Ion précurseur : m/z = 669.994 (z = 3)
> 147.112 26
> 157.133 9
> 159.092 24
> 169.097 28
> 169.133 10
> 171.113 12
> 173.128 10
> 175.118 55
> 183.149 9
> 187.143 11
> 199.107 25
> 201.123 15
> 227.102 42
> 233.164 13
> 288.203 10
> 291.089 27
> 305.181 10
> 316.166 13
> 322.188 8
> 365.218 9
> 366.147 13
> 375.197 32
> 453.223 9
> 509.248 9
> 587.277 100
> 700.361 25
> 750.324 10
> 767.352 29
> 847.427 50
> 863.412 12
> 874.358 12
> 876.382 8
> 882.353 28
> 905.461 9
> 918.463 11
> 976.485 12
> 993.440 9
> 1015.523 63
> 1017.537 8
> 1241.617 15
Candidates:
1. ANC[Carbamidomethyl]GPPGLPEPAFLPDAER, probability 0.90
Theoretical neutral mass: 2006.9520 Da
Bond coverage: 8 of 18
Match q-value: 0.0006
Observed mass: 2006.960 Da
Order not fixed by the main ion series: A1-L8, P9-E10, P15-D16, A17-E18
Assignments: 587.277 = y5 | 1015.523 = y9 | 175.118 = y1 | 847.427 = y7 | 227.102 = int(PE) | 375.197 = y3 | 767.352 = b8 | 169.097 = int(PA) | 700.361 = y6 | 199.107 = int(PE-CO) | 1241.617 = y11 | 316.166 = int(PAF) | 171.113 = int(GL) | 918.463 = y8 | 750.324 = b8-NH3 | 993.440 = b10 | 365.218 = int(PPGL)

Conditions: The sample comes from Mus musculus. Sample details: material: whole brain lysate immunoprecipitate; treatment: anti-Gαo IP, GTPγS; dose: 100 µM nucleotide; extract: gel plug in-gel tryptic digest. Enzyme: trypsin. Spectrometer: Q Exactive Plus.